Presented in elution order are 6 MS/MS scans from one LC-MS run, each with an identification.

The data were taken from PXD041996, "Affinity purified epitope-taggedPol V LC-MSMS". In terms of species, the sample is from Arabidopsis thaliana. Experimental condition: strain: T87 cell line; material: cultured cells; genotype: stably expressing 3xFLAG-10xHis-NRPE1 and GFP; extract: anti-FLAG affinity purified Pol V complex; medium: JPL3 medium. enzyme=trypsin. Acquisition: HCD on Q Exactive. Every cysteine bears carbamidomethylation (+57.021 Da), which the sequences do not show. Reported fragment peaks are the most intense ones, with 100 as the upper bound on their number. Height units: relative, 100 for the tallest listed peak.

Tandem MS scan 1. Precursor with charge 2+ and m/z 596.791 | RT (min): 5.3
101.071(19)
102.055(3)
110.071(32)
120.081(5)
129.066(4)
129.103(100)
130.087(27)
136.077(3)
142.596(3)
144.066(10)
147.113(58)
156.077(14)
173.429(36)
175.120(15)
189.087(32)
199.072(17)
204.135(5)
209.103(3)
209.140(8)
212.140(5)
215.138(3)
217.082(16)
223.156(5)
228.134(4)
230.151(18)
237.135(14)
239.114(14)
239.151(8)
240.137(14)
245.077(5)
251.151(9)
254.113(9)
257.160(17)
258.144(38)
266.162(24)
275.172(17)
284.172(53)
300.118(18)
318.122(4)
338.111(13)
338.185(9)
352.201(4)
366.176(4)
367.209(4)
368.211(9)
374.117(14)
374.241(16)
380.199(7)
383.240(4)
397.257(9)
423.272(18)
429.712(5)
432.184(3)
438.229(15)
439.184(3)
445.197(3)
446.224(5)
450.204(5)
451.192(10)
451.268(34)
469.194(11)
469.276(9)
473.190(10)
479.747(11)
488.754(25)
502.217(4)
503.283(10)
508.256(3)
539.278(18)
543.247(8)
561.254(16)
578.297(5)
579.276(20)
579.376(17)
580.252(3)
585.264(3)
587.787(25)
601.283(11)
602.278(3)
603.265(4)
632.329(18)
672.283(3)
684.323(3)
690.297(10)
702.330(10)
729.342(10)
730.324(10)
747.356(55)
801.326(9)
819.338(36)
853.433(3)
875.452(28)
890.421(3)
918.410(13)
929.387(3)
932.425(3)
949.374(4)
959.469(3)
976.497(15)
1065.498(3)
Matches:
- DTTKDEEVQK: high
Explained intensity: 58% | Protein's organism: Arabidopsis thaliana | Order taken from the database: none
Explained peaks: 147.113 -> y1 | 275.172 -> y2 | 374.241 -> y3 | 503.283 -> y4 | 632.329 -> y5 | 747.356 -> y6 | 875.452 -> y7 | 438.229 -> y7^2 | 976.497 -> y8 | 488.754 -> y8^2 | 539.278 -> y9^2 | 217.082 -> b2 | 446.224 -> b4 | 561.254 -> b5 | 690.297 -> b6 | 819.338 -> b7 | 918.410 -> b8 | 129.103 -> y1-H2O | 130.087 -> y1-NH3 | 257.160 -> y2-H2O | 258.144 -> y2-NH3 | 729.342 -> y6-H2O | 730.324 -> y6-NH3 | 429.712 -> y7-NH3^2 | 959.469 -> y8-NH3 | 479.747 -> y8-H2O^2 | 199.072 -> b2-H2O | 300.118 -> b3-H2O | 543.247 -> b5-H2O | 672.283 -> b6-H2O | 801.326 -> b7-H2O | 451.192 -> b8-NH3^2 | 189.087 -> a2 | 587.787 -> p-H2O^2 | 212.140 -> internal TK-H2O | 228.134 -> internal VQ | 230.151 -> internal TK | 245.077 -> internal DE | 473.190 -> internal DEEV | 502.217 -> internal KDEE | 101.071 -> Imm-Q | 102.055 -> Imm-E

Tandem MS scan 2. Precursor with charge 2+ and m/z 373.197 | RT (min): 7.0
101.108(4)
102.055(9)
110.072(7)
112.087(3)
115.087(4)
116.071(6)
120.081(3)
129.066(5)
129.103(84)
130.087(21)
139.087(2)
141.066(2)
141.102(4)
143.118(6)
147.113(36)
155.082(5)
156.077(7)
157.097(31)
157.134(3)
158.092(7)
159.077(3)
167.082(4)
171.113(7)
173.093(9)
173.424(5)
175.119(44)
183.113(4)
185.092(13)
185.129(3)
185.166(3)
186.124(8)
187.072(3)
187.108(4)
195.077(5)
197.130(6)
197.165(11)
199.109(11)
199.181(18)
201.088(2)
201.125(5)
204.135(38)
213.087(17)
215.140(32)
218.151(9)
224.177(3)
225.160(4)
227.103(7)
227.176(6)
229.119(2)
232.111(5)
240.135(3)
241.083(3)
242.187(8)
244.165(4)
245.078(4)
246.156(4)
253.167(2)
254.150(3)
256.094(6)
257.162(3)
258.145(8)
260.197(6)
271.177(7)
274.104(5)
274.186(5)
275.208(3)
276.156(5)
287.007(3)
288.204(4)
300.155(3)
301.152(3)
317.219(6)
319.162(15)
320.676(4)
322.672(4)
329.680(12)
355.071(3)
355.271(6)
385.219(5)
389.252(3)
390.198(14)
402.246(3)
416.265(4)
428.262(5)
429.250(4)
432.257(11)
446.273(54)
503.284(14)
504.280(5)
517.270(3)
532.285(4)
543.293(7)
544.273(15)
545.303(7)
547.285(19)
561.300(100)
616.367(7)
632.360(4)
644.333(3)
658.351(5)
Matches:
- TPDASVR: fairly high
Explained intensity: 12% | Order taken from the database: A4-S5
Explained peaks: 175.119 -> y1 | 274.186 -> y2 | 432.257 -> y4 | 547.285 -> y5 | 644.333 -> y6 | 322.672 -> y6^2 | 199.109 -> b2 | 158.092 -> y1-NH3 | 257.162 -> y2-NH3 | 171.113 -> a2 | 112.087 -> Imm-R-NH3

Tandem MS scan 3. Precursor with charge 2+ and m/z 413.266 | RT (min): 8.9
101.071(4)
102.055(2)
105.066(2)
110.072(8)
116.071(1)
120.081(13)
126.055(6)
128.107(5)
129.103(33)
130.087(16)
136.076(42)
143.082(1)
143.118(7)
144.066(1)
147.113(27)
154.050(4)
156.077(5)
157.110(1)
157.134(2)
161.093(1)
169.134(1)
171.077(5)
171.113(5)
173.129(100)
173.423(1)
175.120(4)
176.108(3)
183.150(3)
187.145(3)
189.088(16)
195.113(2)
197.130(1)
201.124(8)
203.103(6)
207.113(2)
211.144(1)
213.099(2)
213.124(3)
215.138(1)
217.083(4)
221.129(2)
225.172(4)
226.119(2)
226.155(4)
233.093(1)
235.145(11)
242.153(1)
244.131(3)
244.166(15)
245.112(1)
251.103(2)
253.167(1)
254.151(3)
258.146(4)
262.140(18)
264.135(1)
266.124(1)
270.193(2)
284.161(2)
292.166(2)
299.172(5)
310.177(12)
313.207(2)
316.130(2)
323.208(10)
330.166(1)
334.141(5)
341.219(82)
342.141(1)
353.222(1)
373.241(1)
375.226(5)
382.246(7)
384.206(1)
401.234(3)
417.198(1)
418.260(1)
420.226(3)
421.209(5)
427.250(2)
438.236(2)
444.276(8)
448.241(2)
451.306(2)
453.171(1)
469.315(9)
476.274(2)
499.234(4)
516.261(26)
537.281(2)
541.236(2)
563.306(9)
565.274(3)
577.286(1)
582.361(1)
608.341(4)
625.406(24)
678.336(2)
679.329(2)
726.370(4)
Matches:
- SIGVKPPK: high
Explained intensity: 52% | Order taken from the database: S1-I2
Explained peaks: 147.113 -> y1 | 244.166 -> y2 | 341.219 -> y3 | 469.315 -> y4 | 625.406 -> y6 | 313.207 -> y6^2 | 201.124 -> b2 | 258.146 -> b3 | 582.361 -> b6 | 129.103 -> y1-H2O | 130.087 -> y1-NH3 | 226.155 -> y2-H2O | 323.208 -> y3-H2O | 451.306 -> y4-H2O | 173.129 -> a2 | 143.118 -> internal IG-CO | 171.113 -> internal IG | 195.113 -> internal PP | 382.246 -> internal GVKP

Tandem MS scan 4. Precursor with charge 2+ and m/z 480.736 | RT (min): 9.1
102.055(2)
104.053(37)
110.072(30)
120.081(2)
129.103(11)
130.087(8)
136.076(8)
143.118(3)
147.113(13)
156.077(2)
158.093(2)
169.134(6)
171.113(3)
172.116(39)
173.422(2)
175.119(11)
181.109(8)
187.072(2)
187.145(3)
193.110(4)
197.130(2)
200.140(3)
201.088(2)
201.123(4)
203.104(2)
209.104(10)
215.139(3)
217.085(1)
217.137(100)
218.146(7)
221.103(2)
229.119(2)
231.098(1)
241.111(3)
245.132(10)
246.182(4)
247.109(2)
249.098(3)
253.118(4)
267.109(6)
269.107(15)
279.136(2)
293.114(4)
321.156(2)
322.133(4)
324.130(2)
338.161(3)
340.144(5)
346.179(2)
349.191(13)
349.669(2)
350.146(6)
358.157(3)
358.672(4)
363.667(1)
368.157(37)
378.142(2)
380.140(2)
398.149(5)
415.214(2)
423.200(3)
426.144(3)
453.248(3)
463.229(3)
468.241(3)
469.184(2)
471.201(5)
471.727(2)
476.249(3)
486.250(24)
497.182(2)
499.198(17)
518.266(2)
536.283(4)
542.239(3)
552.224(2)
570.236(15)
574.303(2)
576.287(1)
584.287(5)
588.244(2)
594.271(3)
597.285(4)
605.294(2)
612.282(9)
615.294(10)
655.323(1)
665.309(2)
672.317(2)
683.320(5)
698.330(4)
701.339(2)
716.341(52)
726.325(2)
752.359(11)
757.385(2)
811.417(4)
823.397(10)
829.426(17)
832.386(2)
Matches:
- MLTEHMAK: high
Explained intensity: 67% | Order taken from the database: M6-A7
Explained peaks: 147.113 -> y1 | 349.191 -> y3 | 486.250 -> y4 | 615.294 -> y5 | 716.341 -> y6 | 358.672 -> y6^2 | 829.426 -> y7 | 415.214 -> y7^2 | 245.132 -> b2 | 346.179 -> b3 | 612.282 -> b5 | 129.103 -> y1-H2O | 130.087 -> y1-NH3 | 200.140 -> y2-H2O | 201.123 -> y2-NH3 | 468.241 -> y4-H2O | 597.285 -> y5-H2O | 698.330 -> y6-H2O | 349.669 -> y6-H2O^2 | 811.417 -> y7-H2O | 594.271 -> b5-H2O | 217.137 -> a2 | 584.287 -> a5 | 471.727 -> p-H2O^2 | 187.145 -> internal LT-CO | 197.130 -> internal LT-H2O | 203.104 -> internal TE-CO | 215.139 -> internal LT | 231.098 -> internal TE | 241.111 -> internal HM-CO | 249.098 -> internal EH-H2O | 267.109 -> internal EH | 269.107 -> internal HM | 340.144 -> internal HMA | 350.146 -> internal TEH-H2O | 368.157 -> internal TEH | 380.140 -> internal EHM-H2O | 398.149 -> internal EHM | 469.184 -> internal EHMA | 499.198 -> internal TEHM | 102.055 -> Imm-E | 104.053 -> Imm-M | 110.072 -> Imm-H

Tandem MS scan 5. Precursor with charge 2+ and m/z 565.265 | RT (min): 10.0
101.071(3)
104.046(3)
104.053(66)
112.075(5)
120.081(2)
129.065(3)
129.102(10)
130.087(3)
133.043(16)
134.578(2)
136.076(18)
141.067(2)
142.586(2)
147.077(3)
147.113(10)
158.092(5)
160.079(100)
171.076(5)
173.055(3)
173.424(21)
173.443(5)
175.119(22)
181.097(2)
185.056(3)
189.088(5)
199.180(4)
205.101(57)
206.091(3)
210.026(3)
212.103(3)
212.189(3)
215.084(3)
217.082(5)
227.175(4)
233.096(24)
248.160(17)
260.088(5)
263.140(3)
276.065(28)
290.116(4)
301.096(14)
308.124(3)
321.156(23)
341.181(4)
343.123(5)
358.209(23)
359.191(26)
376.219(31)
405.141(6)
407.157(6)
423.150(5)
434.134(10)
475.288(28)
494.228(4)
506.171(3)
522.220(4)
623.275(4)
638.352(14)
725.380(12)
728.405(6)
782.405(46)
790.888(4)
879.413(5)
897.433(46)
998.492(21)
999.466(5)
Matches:
- MTDGSYVQTK: high
Explained intensity: 57% | Protein's organism: Arabidopsis thaliana | Order taken from the database: M1-T2
Explained peaks: 147.113 -> y1 | 248.160 -> y2 | 376.219 -> y3 | 475.288 -> y4 | 638.352 -> y5 | 725.380 -> y6 | 782.405 -> y7 | 897.433 -> y8 | 233.096 -> b2 | 405.141 -> b4 | 129.102 -> y1-H2O | 130.087 -> y1-NH3 | 358.209 -> y3-H2O | 359.191 -> y3-NH3 | 879.413 -> y8-H2O | 215.084 -> b2-H2O | 205.101 -> a2 | 173.055 -> internal DG | 189.088 -> internal TD-CO | 217.082 -> internal TD | 260.088 -> internal DGS | 263.140 -> internal YV | 290.116 -> internal GSY-H2O | 308.124 -> internal GSY | 423.150 -> internal DGSY | 101.071 -> Imm-Q | 104.053 -> Imm-M | 136.076 -> Imm-Y

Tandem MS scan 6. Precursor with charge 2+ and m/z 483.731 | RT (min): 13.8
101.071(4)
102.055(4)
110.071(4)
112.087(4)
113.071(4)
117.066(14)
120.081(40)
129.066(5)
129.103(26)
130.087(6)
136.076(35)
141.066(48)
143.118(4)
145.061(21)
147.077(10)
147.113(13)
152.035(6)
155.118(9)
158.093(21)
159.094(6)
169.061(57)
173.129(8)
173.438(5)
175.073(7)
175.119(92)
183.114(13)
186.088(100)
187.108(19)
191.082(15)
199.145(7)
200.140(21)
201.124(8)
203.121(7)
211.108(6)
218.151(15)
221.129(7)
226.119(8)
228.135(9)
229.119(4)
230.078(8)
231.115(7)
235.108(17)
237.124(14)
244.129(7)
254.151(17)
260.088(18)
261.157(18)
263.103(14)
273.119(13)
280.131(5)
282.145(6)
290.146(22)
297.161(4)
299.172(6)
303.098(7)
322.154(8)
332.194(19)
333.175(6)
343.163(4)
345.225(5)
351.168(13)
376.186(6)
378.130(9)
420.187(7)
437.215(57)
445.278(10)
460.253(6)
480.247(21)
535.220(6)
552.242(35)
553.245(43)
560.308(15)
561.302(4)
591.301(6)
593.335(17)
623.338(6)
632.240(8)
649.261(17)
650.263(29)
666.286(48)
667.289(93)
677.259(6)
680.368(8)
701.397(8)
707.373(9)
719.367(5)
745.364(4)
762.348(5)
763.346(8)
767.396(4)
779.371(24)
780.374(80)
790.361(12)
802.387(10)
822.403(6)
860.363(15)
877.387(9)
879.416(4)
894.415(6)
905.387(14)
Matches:
- SGDFDIANK: fairly high
Explained intensity: 14% | Order taken from the database: none
Explained peaks: 147.113 -> y1 | 261.157 -> y2 | 332.194 -> y3 | 445.278 -> y4 | 560.308 -> y5 | 707.373 -> y6 | 822.403 -> y7 | 879.416 -> y8 | 145.061 -> b2 | 260.088 -> b3 | 129.103 -> y1-H2O | 130.087 -> y1-NH3 | 244.129 -> y2-NH3 | 117.066 -> a2 | 120.081 -> Imm-F
Likely also present: ANLNDFDR (2+, m/z 482.73): 175.119 -> y1 | 186.088 -> b2 | 290.146 -> y2 | 299.172 -> b3 | 437.215 -> y3 | 552.242 -> y4 | 666.286 -> y5 | 779.371 -> y6